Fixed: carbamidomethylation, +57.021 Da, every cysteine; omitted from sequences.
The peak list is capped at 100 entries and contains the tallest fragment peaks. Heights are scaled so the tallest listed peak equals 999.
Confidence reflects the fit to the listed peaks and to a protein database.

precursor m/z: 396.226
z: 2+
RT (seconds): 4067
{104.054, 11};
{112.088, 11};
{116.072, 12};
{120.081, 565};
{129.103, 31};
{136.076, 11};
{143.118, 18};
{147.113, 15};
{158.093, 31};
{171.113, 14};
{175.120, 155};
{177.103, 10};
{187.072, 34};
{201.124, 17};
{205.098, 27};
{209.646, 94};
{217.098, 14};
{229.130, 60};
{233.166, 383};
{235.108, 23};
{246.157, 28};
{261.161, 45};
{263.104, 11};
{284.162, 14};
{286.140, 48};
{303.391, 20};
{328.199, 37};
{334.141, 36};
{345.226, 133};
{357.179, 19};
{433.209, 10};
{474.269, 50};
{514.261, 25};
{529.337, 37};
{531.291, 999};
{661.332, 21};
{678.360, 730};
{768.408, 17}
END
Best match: IFGEVAR (very strong)
Monoisotopic mass: 790.4337 Da
Matched intensity: 91%
Backbone bonds with an ion: 6 of 6
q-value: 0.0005
Organism: Drosophila melanogaster
Measured neutral mass: 790.437 Da
Order not shown by the fragments: none
Identified fragments:
  112.09 immonium R-NH3
  120.08 immonium F
  143.12 int. VA-CO
  158.09 y1-NH3
  171.11 int. VA
  175.12 y1
  177.10 int. FG-CO
  187.07 int. GE
  205.10 int. FG
  229.13 y2-NH3
  233.17 a2
  246.16 y2
  261.16 b2
  286.14 int. GEV
  328.20 y3-NH3
  334.14 int. FGE
  345.23 y3
  357.18 int. GEVA
  433.21 int. FGEV
  474.27 y4
  514.26 y5-NH3
  531.29 y5
  661.33 y6-NH3
  678.36 y6

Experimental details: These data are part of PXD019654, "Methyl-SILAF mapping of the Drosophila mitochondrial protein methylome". The biological source of the sample is Drosophila melanogaster. Digestion was done with trypsin. Ion dissociation was performed by HCD.